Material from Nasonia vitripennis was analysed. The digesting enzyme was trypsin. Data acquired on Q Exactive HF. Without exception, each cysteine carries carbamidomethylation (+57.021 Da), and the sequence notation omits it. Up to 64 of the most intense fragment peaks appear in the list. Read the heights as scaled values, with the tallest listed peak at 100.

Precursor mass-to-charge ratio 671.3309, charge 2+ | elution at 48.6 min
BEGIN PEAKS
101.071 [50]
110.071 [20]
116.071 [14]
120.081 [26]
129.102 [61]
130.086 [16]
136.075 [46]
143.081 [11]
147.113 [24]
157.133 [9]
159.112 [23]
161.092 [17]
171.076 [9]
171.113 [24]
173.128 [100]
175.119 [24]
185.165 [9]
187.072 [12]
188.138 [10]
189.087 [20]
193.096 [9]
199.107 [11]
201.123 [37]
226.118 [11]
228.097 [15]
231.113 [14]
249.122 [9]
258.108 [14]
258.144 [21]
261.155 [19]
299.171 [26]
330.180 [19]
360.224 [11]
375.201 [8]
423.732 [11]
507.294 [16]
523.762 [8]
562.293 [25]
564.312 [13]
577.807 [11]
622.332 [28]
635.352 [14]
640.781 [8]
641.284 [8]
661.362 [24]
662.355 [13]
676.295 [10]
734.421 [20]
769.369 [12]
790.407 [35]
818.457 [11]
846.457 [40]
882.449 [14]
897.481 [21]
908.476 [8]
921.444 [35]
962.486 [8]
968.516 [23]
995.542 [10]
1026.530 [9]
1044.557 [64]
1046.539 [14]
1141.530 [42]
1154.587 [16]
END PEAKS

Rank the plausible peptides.
SIGYMEVSSVNR (90%)

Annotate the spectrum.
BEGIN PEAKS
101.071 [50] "?"
110.071 [20] "?"
116.071 [14] "?"
120.081 [26] "?"
129.102 [61] "?"
130.086 [16] "?"
136.075 [46] "Imm-Y"
143.081 [11] "?"
147.113 [24] "?"
157.133 [9] "?"
159.112 [23] "?"
161.092 [17] "?"
171.076 [9] "?"
171.113 [24] "?"
173.128 [100] "a2"
175.119 [24] "y1"
185.165 [9] "?"
187.072 [12] "?"
188.138 [10] "?"
189.087 [20] "?"
193.096 [9] "?"
199.107 [11] "?"
201.123 [37] "b2"
226.118 [11] "?"
228.097 [15] "?"
231.113 [14] "?"
249.122 [9] "?"
258.108 [14] "?"
258.144 [21] "b3"
261.155 [19] "?"
299.171 [26] "?"
330.180 [19] "?"
360.224 [11] "?"
375.201 [8] "?"
423.732 [11] "?"
507.294 [16] "?"
523.762 [8] "?"
562.293 [25] "y5"
564.312 [13] "?"
577.807 [11] "?"
622.332 [28] "?"
635.352 [14] "?"
640.781 [8] "?"
641.284 [8] "?"
661.362 [24] "y6"
662.355 [13] "?"
676.295 [10] "?"
734.421 [20] "?"
769.369 [12] "?"
790.407 [35] "y7"
818.457 [11] "?"
846.457 [40] "?"
882.449 [14] "?"
897.481 [21] "?"
908.476 [8] "?"
921.444 [35] "y8"
962.486 [8] "?"
968.516 [23] "?"
995.542 [10] "?"
1026.530 [9] "?"
1044.557 [64] "?"
1046.539 [14] "?"
1141.530 [42] "y10"
1154.587 [16] "?"
END PEAKS

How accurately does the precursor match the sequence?
+5.8 ppm, based on a calculated m/z of 671.3270.

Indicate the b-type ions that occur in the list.
b2 and b3.

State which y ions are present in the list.
y1, y5, y6, y7, y8 and y10.